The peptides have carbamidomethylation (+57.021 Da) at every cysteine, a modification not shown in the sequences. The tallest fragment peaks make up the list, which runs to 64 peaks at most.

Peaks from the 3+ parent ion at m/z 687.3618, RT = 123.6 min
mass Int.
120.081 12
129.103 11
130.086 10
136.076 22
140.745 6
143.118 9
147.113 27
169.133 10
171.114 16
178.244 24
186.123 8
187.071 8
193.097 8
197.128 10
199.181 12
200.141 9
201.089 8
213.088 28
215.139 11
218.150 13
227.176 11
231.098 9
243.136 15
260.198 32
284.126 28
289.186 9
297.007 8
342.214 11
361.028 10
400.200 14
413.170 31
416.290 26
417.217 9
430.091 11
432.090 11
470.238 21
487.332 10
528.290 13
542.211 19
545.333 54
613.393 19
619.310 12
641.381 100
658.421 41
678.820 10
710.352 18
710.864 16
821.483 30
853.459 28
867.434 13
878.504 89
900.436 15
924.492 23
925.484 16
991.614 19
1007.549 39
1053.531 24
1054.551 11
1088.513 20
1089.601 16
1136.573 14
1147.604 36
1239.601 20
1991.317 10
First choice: KNVWIPDAEEGYIEGVIK
Chance of being right: 0.99
PTMs: none; Elemental formula: C95H146N22O29; Monoisotopic mass: 2059.0626 Da; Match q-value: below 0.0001; Protein's organism: Caenorhabditis elegans; Neutral mass: 2059.064 Da
What each peak is: 147.113 is y1; 260.198 is y2; 416.290 is y4; 545.333 is y5; 658.421 is y6; 821.483 is y7; 878.504 is y8; 1007.549 is y9; 1136.573 is y10; 710.352 is y13²⁺; 342.214 is b3; 528.290 is b4; 641.381 is b5; 853.459 is b7; 924.492 is b8; 1053.531 is b9; 1239.601 is b11; 129.103 is y1-H2O; 130.086 is y1-NH3; 187.071 is internal DA; 201.089 is internal AE; 213.088 is internal PD; 215.139 is internal IE-CO; 243.136 is internal IE; 284.126 is internal PDA; 400.200 is internal NVW; 413.170 is internal PDAE; 542.211 is internal PDAEE; 136.076 is imm. Y

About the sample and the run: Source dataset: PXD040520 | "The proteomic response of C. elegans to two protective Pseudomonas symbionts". Sample origin: Caenorhabditis elegans. Sample conditions: material: whole body; genotype: wild type; treatment: Escherichia coli OP50 (control); time: 12 h post L4 (young adult); medium: peptone-free medium plates. The peptides come from proteins digested with trypsin. The measurements used Orbitrap Fusion Lumos as the mass spectrometer and HCD for fragmentation.